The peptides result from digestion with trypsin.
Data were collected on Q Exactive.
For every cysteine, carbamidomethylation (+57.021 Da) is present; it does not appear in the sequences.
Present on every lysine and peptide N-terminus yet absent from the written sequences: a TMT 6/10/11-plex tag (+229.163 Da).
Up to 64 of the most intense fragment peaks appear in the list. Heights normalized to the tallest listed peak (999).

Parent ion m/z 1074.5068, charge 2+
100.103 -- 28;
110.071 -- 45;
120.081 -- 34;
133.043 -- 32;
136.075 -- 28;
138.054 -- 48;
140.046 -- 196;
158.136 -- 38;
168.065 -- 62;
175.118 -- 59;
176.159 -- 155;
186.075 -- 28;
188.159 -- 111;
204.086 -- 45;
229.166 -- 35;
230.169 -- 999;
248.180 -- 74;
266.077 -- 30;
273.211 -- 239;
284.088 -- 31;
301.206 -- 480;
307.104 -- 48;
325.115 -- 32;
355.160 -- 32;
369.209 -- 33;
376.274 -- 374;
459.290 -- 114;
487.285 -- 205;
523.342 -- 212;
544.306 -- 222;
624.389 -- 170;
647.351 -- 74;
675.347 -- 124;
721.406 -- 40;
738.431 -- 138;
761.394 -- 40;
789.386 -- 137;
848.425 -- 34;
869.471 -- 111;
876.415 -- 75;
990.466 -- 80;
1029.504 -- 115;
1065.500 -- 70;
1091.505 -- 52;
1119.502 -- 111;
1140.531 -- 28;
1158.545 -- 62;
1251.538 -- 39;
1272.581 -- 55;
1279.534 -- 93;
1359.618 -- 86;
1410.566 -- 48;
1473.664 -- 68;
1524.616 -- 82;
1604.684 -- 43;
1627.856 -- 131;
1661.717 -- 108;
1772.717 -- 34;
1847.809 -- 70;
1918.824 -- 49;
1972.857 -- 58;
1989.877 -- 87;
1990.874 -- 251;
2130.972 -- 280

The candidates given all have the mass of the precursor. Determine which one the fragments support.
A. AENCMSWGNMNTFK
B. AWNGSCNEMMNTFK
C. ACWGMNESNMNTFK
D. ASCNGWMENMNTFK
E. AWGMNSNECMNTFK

Choose E, AWGMNSNECMNTFK.

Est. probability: 99%
Assigned peaks: 120.081 -> imm. F, 133.043 -> imm. C(cam), 230.169 -> intact tag, 273.211 -> a1, 301.206 -> b1, 376.274 -> y1, 459.290 -> a2, 487.285 -> b2, 523.342 -> y2, 544.306 -> b3, 624.389 -> y3, 647.351 -> a4, 675.347 -> b4, 721.406 -> y4-NH3, 738.431 -> y4, 761.394 -> a5, 789.386 -> b5, 848.425 -> a6, 869.471 -> y5, 876.415 -> b6, 990.466 -> b7, 1029.504 -> y6, 1065.500 -> prec-H2O++, 1091.505 -> a8, 1119.502 -> b8, 1140.531 -> y7-H2O, 1158.545 -> y7, 1251.538 -> a9, 1272.581 -> y8, 1279.534 -> b9, 1359.618 -> y9, 1410.566 -> b10, 1473.664 -> y10, 1524.616 -> b11, 1604.684 -> y11, 1661.717 -> y12, 1772.717 -> b13, 1847.809 -> y13